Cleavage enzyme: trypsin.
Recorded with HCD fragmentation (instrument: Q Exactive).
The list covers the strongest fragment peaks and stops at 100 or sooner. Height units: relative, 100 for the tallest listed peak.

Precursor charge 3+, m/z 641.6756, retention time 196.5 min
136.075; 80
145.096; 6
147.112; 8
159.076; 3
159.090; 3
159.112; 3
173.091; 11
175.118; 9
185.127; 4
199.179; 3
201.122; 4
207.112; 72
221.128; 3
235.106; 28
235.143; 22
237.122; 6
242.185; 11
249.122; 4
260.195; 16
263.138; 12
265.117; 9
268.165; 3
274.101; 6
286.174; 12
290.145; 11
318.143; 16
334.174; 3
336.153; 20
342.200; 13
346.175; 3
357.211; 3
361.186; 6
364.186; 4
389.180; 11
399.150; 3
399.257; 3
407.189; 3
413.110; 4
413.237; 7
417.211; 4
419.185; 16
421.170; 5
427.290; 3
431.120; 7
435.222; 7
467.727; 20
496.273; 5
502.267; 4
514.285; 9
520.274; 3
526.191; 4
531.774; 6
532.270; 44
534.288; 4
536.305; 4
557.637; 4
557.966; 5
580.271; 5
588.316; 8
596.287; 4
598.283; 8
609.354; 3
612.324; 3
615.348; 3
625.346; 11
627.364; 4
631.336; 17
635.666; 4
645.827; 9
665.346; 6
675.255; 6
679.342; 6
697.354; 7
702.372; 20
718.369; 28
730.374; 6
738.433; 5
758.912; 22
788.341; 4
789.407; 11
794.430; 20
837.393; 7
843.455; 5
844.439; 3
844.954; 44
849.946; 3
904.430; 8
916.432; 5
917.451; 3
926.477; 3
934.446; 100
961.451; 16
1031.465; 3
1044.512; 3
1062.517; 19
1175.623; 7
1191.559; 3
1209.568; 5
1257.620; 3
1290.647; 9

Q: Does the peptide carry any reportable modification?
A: No, none to report.

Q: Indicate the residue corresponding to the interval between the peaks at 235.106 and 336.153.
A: The two peaks differ by 101.047; this matches threonine (T), residue mass 101.048.

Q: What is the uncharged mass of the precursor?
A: Evaluating 3 × (m/z − 1.00728) gives 1922.005 Da.

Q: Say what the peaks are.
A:
147.112	y1 +K
260.195	y2 +I
536.305	y4 +FE
665.346	y5 +E
837.393	y7 +GD
934.446	y8 +P
467.727	y8++
531.774	y9++ +K
1175.623	y10 +L
588.316	y10++
1290.647	y11 +D
645.827	y11++
702.372	y12++ +L
758.912	y13++ +L
794.430	y14++ +A
844.954	y15++ +T
926.477	y16++ +Y
235.106	b2 +AY
336.153	b3 +T
407.189	b4 +A
520.274	b5 +L
242.185	y2-H2O
916.432	y8-H2O
318.143	b3-H2O
389.180	b4-H2O
502.267	b5-H2O
615.348	b6-H2O
730.374	b7-H2O
843.455	b8-H2O
207.112	a2
635.666	parent-H2O+++
145.096	int TA-CO
173.091	int TA
185.127	int AL
237.122	int YT-CO
265.117	int YT
268.165	int TAL-H2O
286.174	int TAL
342.200	int LLD
357.211	int DLK
399.150	int PGDE
399.257	int TALL
413.237	int ALLD
675.255	int PGDEFE
136.075	imm Y

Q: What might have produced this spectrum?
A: AYTALLDLKPGDEFEIK 99%

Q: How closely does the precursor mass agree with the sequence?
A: The mass error is +0.7 ppm, as the calculated m/z is 641.6752.

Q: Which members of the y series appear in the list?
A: y1, y2, y4, y5, y7, y8, y9, y10, y11, y12, y13, y14, y15 and y16.